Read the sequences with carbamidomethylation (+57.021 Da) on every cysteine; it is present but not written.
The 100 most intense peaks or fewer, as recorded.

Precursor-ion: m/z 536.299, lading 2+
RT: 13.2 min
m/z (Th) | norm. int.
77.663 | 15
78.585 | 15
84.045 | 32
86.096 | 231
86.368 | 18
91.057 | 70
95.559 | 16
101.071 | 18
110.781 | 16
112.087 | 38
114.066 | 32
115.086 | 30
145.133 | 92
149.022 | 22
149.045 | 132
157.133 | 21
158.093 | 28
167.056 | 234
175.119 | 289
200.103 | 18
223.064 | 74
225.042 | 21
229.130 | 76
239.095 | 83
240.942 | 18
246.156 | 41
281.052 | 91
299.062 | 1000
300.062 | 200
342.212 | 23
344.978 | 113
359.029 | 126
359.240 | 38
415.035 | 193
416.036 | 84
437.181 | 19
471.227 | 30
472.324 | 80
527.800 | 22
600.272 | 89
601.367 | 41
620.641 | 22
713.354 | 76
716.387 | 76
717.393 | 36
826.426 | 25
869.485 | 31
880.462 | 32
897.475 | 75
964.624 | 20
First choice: QARDEILAR (confidence 0.99)
Modified residues: none
Calculated monoisotopic mass: 1070.5833 Da
Cleavages seen: 7 of 8
Order not shown by the fragments: Q1-A2
Fragment assignments:
- imm E-H2O, 84.05
- imm L/I, 86.10
- a1, 101.07
- imm R-NH3, 112.09
- y1-NH3, 158.09
- y1, 175.12
- b2, 200.10
- y2-NH3, 229.13
- y2, 246.16
- y3-NH3, 342.21
- y3, 359.24
- b4, 471.23
- y4, 472.32
- b5, 600.27
- y5, 601.37
- b6, 713.35
- y6, 716.39
- y6 iso1, 717.39
- a8, 869.49
- b8-NH3, 880.46
- b8, 897.48

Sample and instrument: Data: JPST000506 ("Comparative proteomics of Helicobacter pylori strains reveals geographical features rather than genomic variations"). Sample conditions: organism: Helicobacter pylori. The peptides result from digestion with trypsin.